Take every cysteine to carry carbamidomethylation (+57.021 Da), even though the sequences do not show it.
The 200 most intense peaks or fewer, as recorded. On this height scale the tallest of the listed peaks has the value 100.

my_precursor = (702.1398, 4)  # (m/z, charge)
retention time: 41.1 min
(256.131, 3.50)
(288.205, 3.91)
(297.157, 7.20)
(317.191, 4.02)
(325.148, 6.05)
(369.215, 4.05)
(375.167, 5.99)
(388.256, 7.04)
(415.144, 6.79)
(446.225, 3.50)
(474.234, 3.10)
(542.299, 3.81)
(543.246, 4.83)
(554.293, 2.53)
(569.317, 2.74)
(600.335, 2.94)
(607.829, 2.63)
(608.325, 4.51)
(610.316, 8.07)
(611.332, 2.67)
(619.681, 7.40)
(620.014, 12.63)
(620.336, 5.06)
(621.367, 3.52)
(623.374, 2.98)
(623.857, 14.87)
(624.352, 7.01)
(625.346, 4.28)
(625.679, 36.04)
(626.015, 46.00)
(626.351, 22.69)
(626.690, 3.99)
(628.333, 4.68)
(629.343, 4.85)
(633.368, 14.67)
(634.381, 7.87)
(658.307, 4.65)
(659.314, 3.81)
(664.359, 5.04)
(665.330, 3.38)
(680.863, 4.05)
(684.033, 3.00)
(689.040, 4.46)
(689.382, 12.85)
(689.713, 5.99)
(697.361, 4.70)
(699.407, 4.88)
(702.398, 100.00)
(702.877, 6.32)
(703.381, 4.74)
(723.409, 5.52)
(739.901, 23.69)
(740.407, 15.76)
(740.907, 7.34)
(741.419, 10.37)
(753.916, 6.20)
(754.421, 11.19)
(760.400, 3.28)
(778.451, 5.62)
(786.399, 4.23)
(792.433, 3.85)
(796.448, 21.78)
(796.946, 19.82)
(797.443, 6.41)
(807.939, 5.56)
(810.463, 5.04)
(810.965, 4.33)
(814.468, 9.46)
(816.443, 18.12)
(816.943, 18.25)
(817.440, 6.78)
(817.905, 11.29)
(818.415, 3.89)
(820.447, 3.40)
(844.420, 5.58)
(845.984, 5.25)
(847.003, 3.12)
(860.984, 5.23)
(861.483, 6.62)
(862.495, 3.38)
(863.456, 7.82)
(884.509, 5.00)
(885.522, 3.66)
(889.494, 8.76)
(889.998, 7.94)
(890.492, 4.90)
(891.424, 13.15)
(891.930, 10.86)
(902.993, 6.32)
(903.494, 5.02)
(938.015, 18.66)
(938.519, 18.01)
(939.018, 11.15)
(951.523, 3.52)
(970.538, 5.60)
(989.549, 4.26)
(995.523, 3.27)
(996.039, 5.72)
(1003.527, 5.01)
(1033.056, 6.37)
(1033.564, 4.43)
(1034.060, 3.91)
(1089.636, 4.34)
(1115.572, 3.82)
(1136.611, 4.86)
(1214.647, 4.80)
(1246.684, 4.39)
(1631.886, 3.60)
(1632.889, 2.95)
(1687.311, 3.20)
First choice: LGADVATLPYNVITQLANHPLTDAGIK
Confidence in the match: very likely
Alternatives: n/a
Modifications: none | Elemental formula: C126H205N33O39 | Backbone bonds with an ion: 12 of 26 | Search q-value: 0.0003 | Neutral mass: 2804.530 Da | Order taken from the database: L1-T7, P9-Y10, A17-N18, P20-D23, A24-K27
Fragment matches: 739.901: y14++, 796.448: y15++, 796.946: y15++ 13C, 740.407: y14++ 13C, 689.382: y13++, 814.468: y8+, 610.316: b7-H2O+, 740.907: y14++ 13C2, 388.256: y4+, 797.443: y15++ 13C2, 1033.056: y19++, 902.993: y17++, 375.167: internal PYN, 723.409: b8-H2O+, 845.984: y16++, 903.494: y17++ 13C, 699.407: y7-H2O+, 1136.611: y11+, 1214.647: b12+, 628.333: b7+, 689.040: y19+++, 1033.564: y19++ 13C, 625.346: y12++, 680.863: y13-NH3++, 1034.060: y19++ 13C2, 1115.572: b11+, 951.523: y9+, 820.447: b9-H2O+, 474.234: internal PYNV, 600.335: a7+

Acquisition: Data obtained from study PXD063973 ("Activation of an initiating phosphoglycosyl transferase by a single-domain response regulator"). Sample from Myxococcus xanthus DK 1622. Experimental condition: strain: DK1622 background; material: cells. Peptides were produced with trypsin as the protease. MS instrument: Orbitrap Exploris 480 | fragmentation: HCD.